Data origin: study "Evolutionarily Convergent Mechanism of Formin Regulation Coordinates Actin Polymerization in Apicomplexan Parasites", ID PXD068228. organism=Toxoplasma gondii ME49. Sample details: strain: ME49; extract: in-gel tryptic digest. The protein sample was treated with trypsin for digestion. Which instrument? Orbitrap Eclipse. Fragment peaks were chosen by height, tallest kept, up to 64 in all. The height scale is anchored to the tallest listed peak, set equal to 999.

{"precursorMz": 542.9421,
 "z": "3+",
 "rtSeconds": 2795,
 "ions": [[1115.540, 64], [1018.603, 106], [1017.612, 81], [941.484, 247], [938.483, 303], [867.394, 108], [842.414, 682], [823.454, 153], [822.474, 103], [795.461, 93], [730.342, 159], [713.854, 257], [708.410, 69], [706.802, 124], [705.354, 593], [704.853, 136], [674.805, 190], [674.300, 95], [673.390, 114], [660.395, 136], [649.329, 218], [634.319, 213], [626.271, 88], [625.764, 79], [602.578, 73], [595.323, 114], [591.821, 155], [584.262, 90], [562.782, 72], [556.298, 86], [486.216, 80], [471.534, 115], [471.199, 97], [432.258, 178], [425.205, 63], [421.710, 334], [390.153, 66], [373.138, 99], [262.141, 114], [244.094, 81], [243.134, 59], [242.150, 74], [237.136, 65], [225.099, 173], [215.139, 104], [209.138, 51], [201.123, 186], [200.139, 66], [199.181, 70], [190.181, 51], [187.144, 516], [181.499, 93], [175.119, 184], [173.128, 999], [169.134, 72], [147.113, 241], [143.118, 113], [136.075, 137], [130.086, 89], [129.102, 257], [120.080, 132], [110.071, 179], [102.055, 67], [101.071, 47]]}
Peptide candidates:
* SLEDAGLVHASDASVR (confident)
Mods: none | Chemical formula: C67H111N21O26 | Share of listed intensity explained: 51% | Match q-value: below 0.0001 | Neutral mass: 1625.804 Da | Order taken from the database: S1-L2, G6-L7, S11-D12, A13-V15
Peaks accounted for:
ion	m/z
y1	175.12
y4	432.26
y6	634.32
y7	705.35
y8	842.41
y8++	421.71
y9	941.48
y11++	556.30
y12++	591.82
y13++	649.33
y14++	713.85
b2	201.12
y14-H2O++	704.85
a2	173.13
int. LE-CO	215.14
int. VH	237.14
int. AGL	242.15
int. LE	243.13
int. DAG	244.09
int. EDAG	373.14
imm. E	102.06
imm. H	110.07